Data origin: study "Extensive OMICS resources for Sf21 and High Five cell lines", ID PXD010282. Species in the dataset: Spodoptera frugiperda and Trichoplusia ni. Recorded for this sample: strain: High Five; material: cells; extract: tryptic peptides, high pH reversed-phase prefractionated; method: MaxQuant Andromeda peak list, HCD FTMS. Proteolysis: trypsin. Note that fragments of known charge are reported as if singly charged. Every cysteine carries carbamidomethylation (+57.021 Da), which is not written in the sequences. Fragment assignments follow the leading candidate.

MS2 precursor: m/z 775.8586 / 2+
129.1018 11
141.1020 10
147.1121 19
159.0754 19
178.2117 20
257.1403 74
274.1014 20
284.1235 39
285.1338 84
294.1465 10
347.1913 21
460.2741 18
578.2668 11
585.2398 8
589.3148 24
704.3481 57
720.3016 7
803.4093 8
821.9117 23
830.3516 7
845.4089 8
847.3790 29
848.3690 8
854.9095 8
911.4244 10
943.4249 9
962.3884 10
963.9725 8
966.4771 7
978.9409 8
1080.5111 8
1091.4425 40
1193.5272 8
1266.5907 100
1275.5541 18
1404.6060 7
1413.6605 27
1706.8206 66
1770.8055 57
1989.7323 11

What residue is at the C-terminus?
Lysine, K.

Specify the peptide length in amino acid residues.
Length: 13 residues.

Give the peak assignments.
147.1121  y1
347.1913  y3
460.2741  y4
589.3148  y5
704.3481  y6
803.4093  y7
966.4771  y8
1080.5111  y9
1266.5907  y11
1413.6605  y12
285.1338  b2
585.2398  b5
847.3790  b7
962.3884  b8
1091.4425  b9
1275.5541  b11
1404.6060  b12
129.1018  y1-18
830.3516  b7-17
257.1403  a2

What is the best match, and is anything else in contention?
HFGENYVN[+0.9840]ELAEK (prob. 0.99)

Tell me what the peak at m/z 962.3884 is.
The ion observed at m/z 962.3884 is b8. It represents the first 8 residues (HFGENYVN), charge 1+.

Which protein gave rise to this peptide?
Pyridoxal phosphate homeostasis protein (LOC118270756, A0A2H1WHM4, Spodoptera frugiperda), residues 60 to 72 (not unique: other genes encoding it, 1).

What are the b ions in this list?
b2, b5, b7, b8, b9, b11 and b12.